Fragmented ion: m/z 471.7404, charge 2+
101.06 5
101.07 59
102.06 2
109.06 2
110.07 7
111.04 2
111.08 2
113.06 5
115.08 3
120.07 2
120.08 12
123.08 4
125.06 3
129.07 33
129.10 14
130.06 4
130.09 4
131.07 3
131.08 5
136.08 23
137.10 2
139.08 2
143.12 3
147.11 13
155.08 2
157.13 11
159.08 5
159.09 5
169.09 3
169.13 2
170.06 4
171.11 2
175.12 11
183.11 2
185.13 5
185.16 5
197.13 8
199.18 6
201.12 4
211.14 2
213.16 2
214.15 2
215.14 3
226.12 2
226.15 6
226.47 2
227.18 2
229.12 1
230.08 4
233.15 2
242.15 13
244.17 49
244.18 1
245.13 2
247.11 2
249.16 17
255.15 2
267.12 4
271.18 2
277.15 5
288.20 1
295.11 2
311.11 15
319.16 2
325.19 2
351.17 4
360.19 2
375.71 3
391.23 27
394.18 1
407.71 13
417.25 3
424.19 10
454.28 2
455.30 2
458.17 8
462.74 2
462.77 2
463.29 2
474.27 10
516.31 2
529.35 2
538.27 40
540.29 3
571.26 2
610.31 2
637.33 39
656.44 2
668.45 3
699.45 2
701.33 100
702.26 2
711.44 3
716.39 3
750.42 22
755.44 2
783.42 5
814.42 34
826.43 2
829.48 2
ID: GALYM(+15.99)FPK 99%
Mods: oxidation on M5
Theoretical neutral mass: 941.4681 Da
Precursor error: -1.9 ppm
Stretches of unproven order: G1-A2
Peak labels: y5 = 701.33; a2 = 101.07; y2 = 244.17; y4 = 538.27; y5-64 = 637.33; y6 = 814.42; b2 = 129.07; y3 = 391.23; Imm-Y = 136.08; y6-64 = 750.42; int. LY-28 = 249.16; int. YM(+15.99) = 311.11; y1-18 = 129.10; y6^2 = 407.71; y1 = 147.11; b3 = 242.15; Imm-F = 120.08; int. AL-28 = 157.13; int. LYM(+15.99) = 424.19; y4-64 = 474.27; int. YM(+15.99)F = 458.17; y2-18 = 226.15; int. LY = 277.15; int. AL = 185.13; y1-17 = 130.09; y5^2 = 351.17; int. M(+15.99)F-28 = 267.12; y6-64^2 = 375.71; int. LYM(+15.99)F = 571.26; int. M(+15.99)F = 295.11; int. FP = 245.13; prec-18^2 = 462.74; a3 = 214.15

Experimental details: Proteolysis: trypsin. Instrument: Orbitrap Exploris 480; fragmentation: HCD.